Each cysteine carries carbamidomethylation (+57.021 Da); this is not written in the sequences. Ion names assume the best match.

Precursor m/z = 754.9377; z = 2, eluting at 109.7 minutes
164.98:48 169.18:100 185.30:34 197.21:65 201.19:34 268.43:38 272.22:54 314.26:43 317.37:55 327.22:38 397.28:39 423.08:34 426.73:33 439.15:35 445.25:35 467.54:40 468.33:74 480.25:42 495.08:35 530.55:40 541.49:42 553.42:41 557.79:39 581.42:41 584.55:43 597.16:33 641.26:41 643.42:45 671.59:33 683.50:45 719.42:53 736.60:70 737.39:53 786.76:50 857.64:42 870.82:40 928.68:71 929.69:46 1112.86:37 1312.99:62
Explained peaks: 317.37 y3 +GIK | 671.59 y7 | 786.76 y8 +D | 857.64 y9 +A | 928.68 y10 +A | 1112.86 y12 +AI | 1312.99 y14 +AE | 197.21 b2 +PV | 268.43 b3 +A | 397.28 b4 +E | 468.33 b5 +A | 581.42 b6 +I | 169.18 a2 | 553.42 a6 | 929.69 y10 isotope
Plausible peptides:
#1 PVAEAIAADLGAIGIK 0.99
Modified residues: none
Formula: C68H117N17O21
Theoretical neutral mass: 1507.8610 Da
Precursor error: -0.1 ppm
Cleavages seen: 9 of 15
Source protein: Extracellular solute-binding protein, family 5 (DR_1955, Q9RT14)
Species: Deinococcus radiodurans
Measured neutral mass: 1507.861 Da

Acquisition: Proteolytic enzyme: trypsin. Fragmentation was done with HCD. Expect fragment mass errors of up to 0.5 m/z.